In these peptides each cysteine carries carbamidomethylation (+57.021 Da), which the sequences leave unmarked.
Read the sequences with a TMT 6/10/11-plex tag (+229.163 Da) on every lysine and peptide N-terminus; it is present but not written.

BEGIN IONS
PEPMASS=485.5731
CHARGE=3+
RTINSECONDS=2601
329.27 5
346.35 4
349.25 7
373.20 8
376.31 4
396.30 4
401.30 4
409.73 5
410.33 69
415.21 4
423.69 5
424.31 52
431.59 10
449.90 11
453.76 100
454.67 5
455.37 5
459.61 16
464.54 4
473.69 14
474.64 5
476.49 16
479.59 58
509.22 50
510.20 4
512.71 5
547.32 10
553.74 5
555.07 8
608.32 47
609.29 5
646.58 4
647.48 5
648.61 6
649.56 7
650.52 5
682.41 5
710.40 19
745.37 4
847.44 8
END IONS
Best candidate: VW(diox)YHVCSSR [0.90]
PTMs: dioxidation on W2; Calculated mass: 1453.6975 Da; Explained intensity: 49%; Protein match: ATP-dependent RNA helicase DDX1 (DDX1, Q92499); Position in protein: 626-634; Organism: Homo sapiens; Observed mass: 1453.697 Da; Stretches of unproven order: S7-R9
Peak assignments: b1 at 329.27, y3 at 349.25, y6^2+ at 373.20, b4^2+ at 424.31, b5^2+ at 473.69, parent-H2O^3+ at 479.59, y4 at 509.22, y4 iso1 at 510.20, b2 at 547.32, b6^2+ at 553.74, y5 at 608.32, y5 iso1 at 609.29, a3 at 682.41, b3 at 710.40, y6 at 745.37, b4 at 847.44

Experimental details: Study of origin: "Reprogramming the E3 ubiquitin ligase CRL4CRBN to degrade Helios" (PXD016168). Sample origin: Homo sapiens. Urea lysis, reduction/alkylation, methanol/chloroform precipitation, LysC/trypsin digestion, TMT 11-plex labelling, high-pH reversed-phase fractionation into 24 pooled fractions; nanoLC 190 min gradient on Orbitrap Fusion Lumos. Experimental condition: run type: fraction series; strain: Jurkat; material: cells; health: T-cell acute lymphoblastic leukemia cell line; time: 4 hours; tmt channels: vehicle (DMSO) x3, ALV1 1 µM, ALV2 1 µM; fraction: 7. The digest was prepared with trypsin. The measurements used Orbitrap Fusion Lumos as the mass spectrometer and CID for fragmentation. The fragment scans are low resolution (about ±0.5 m/z).